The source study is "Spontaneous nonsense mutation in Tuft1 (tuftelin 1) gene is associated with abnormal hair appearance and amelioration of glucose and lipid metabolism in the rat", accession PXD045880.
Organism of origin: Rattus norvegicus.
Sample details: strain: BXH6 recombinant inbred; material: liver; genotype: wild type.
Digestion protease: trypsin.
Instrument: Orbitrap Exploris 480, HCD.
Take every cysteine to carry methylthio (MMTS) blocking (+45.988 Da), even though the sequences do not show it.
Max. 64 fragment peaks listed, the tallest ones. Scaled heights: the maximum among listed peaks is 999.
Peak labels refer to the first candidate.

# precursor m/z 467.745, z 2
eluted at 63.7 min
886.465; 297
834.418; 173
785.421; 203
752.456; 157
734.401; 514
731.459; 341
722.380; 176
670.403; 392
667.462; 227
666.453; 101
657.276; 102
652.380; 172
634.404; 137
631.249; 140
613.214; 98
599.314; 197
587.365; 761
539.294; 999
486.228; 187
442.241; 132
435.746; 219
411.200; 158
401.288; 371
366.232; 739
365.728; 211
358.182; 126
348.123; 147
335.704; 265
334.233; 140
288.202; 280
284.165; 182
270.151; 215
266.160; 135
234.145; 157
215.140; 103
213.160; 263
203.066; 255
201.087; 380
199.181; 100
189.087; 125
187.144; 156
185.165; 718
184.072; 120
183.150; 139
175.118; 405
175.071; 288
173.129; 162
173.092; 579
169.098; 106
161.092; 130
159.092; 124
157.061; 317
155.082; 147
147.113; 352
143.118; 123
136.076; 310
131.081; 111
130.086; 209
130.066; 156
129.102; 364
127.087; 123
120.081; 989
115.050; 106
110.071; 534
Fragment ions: 175.12 y1, 288.20 y2, 401.29 y3, 587.37 y4, 734.40 y5, 201.09 b2, 348.12 b3, 670.40 y5-CH4SO, 173.09 a2, 435.75 precursor-CH4SO++, 159.09 imm(W)
Best match: AEM[Oxidation]WLIR (almost certain)
Modifications: oxidation on M3
Theoretical neutral mass: 933.4742 Da
Intensity explained: 25%